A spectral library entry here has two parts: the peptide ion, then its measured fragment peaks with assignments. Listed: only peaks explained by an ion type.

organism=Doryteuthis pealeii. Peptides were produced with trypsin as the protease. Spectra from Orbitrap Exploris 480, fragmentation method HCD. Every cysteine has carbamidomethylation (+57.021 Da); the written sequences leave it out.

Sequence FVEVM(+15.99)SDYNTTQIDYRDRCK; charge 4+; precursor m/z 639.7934
- (201.1235 : 0.281) = int. VE-CO
- (203.0663 : 0.057) = int. SD
- (211.1081 : 0.046) = int. VE-H2O
- (216.0979 : 0.049) = int. NT
- (217.0642 : 0.041) = int. M(+15.99)S-H2O
- (219.1141 : 0.036) = int. VM(+15.99)-CO
- (219.1493 : 1.000) = a2
- (229.1183 : 0.151) = int. VE
- (230.1125 : 0.059) = int. TQ
- (235.0747 : 0.102) = int. M(+15.99)S
- (247.1112 : 0.107) = int. VM(+15.99)
- (247.1443 : 0.380) = b2
- (250.1187 : 0.136) = int. YN-CO
- (278.1134 : 0.093) = int. YN
- (307.1435 : 0.033) = y2
- (332.0911 : 0.036) = int. M(+15.99)SD-H2O
- (350.1018 : 0.095) = int. M(+15.99)SD
- (358.1434 : 0.260) = int. EVM(+15.99)-H2O
- (376.1541 : 0.070) = int. EVM(+15.99)
- (376.1868 : 0.263) = b3
- (440.2140 : 0.034) = y6-H2O^2
- (440.7099 : 0.083) = y6-NH3^2
- (447.2603 : 0.036) = a4
- (449.1711 : 0.067) = int. VM(+15.99)SD
- (449.2218 : 0.461) = y6^2
- (463.2448 : 0.140) = y3
- (475.2559 : 0.138) = b4
- (506.7351 : 0.059) = y7^2
- (578.2731 : 0.039) = y4
- (618.3034 : 0.039) = y9-H2O^2
- (618.7964 : 0.091) = y9-NH3^2
- (622.2893 : 0.060) = b5
- (627.3073 : 0.233) = y9^2
- (668.8256 : 0.042) = y10-H2O^2
- (669.3223 : 0.074) = y10-NH3^2
- (677.8300 : 0.335) = y10^2
- (719.3495 : 0.062) = y11-H2O^2
- (728.3538 : 0.337) = y11^2
- (776.3699 : 0.137) = y12-H2O^2
- (776.8661 : 0.210) = y12-NH3^2
- (785.3756 : 0.325) = y12^2
- (824.3470 : 0.082) = b7
- (857.9014 : 0.072) = y13-H2O^2
- (858.3971 : 0.191) = y13-NH3^2
- (866.9067 : 0.162) = y13^2
- (867.4125 : 0.194) = y13^2 13C
- (879.4231 : 0.034) = y6-H2O
- (880.4108 : 0.057) = y6-NH3
- (897.4363 : 0.104) = y6
- (915.4172 : 0.031) = y14-H2O^2
- (915.9110 : 0.075) = y14-NH3^2
- (924.4191 : 0.071) = y14^2
- (958.9298 : 0.067) = y15-H2O^2
- (959.4286 : 0.142) = y15-NH3^2
- (967.9382 : 0.119) = y15^2
- (995.4384 : 0.073) = y7-NH3
- (1032.9489 : 0.031) = y16-NH3^2
- (1108.5176 : 0.048) = y8-NH3
How sure: 0.99